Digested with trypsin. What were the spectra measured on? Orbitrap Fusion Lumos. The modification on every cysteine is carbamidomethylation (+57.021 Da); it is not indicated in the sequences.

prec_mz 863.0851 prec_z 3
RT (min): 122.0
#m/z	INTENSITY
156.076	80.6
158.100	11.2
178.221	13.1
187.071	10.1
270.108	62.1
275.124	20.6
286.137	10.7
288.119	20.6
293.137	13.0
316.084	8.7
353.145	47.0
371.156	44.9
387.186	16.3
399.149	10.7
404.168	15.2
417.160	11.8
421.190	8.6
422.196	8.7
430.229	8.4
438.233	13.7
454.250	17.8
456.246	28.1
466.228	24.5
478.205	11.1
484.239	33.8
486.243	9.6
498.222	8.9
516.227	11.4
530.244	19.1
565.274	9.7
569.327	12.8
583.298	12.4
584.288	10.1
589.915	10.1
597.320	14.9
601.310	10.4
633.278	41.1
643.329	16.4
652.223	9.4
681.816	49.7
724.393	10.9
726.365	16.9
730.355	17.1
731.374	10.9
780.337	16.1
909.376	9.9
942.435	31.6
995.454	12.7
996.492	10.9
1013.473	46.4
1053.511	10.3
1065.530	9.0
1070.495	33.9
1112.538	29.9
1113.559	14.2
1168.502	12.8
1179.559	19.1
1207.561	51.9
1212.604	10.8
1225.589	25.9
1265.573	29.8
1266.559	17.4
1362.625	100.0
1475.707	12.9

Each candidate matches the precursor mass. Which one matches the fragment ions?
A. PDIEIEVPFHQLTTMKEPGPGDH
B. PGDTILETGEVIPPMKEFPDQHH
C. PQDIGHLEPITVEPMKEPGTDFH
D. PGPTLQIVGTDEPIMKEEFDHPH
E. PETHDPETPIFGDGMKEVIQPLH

Answer: B (PGDTILETGEVIPPMKEFPDQHH). Ion types: b and y; matched: 1 for A, 18 for B, 2 for C, 1 for D and 1 for E.

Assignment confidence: 0.99
Peaks accounted for:
  156.08 y1+
  293.14 y2+
  421.19 y3+
  633.28 y5+
  780.34 y6+
  909.38 y7+
  1168.50 y9+
  1265.57 y10+
  1362.63 y11+
  681.82 y11++
  1475.71 y12+
  270.11 b3+
  371.16 b4+
  484.24 b5+
  597.32 b6+
  726.37 b7+
  1013.47 b10+
  1112.54 b11+
  275.12 y2-H2O+
  404.17 y3-NH3+
  353.15 b4-H2O+
  466.23 b5-H2O+
  995.45 b10-H2O+
  456.25 a5+
  569.33 a6+
  187.07 internal GE
  286.14 internal GEV
  288.12 internal ETG
  387.19 internal GDTI
  417.16 internal ETGE
  454.25 internal PPMK
  478.21 internal PDQH
  730.36 internal PPMKEF